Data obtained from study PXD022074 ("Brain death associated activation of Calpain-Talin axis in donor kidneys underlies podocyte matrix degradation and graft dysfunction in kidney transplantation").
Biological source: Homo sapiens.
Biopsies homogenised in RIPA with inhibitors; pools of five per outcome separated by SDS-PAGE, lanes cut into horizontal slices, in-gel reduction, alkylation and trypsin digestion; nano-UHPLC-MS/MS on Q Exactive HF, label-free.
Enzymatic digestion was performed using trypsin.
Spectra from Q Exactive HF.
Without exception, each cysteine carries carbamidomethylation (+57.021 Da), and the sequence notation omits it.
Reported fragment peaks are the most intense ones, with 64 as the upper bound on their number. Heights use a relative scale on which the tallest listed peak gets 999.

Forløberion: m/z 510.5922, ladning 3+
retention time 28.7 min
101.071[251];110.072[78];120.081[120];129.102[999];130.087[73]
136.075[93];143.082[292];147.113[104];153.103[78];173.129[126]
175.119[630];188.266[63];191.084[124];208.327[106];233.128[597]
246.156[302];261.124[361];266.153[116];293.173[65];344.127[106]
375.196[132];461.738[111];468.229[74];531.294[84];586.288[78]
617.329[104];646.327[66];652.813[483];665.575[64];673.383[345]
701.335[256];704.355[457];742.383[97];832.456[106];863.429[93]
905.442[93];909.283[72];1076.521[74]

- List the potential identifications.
  KPPMDEKSLEEAR - confident, 99%

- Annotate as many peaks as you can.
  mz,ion
175.119,y1
246.156,y2
375.196,y3
617.329,y5
704.355,y6
832.456,y7
1076.521,y9
652.813,y11(2+)
701.335,y12(2+)
153.103,b3-H2O(2+)
344.127,PMD internal

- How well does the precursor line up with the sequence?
  The calculated m/z equals 510.5925; accordingly, the error equals -0.5 ppm.

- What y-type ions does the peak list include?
  y1, y2, y3, y5, y6, y7, y9, y11 and y12.